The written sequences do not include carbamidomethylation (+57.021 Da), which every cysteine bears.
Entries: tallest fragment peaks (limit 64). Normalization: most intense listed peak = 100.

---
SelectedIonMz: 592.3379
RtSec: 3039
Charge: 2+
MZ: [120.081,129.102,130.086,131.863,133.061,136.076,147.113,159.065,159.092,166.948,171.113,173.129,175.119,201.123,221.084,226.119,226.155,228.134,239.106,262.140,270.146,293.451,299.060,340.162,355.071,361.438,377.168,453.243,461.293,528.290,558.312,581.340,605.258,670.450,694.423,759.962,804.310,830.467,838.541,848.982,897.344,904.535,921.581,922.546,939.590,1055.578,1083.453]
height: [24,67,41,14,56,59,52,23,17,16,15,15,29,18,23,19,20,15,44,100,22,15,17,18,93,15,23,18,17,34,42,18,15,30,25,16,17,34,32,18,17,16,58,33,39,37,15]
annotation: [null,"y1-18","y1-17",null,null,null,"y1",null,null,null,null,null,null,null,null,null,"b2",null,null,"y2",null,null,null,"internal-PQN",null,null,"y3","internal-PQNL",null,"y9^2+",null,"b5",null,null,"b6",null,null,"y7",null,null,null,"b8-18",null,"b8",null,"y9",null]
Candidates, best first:
1. KPQNLLIDDK [confident]
Mods: none
Elemental formula: C52H90N14O17
Calculated mass: 1182.6608 Da
Bonds covered: 8 of 9
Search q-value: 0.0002
From protein: Cyclin-dependent kinase 1 (CDK1, P06493)
Protein positions: 130-139
Protein's organism: Homo sapiens
Observed mass: 1182.661 Da
Cleavage: one end was not made by the enzyme
Order taken from the database: N4-L5

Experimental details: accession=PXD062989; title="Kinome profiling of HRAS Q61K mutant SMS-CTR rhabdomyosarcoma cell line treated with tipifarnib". Sample source (organism): Homo sapiens. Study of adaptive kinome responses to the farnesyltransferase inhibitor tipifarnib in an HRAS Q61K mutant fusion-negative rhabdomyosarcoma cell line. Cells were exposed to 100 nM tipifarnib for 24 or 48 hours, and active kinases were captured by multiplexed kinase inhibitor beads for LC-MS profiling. Sample conditions: strain: SMS-CTR; material: rhabdomyosarcoma cell line; genotype: HRAS Q61K mutant; extract: multiplexed kinase inhibitor bead enrichment. The digestion used trypsin. Acquisition: HCD on Q Exactive HF.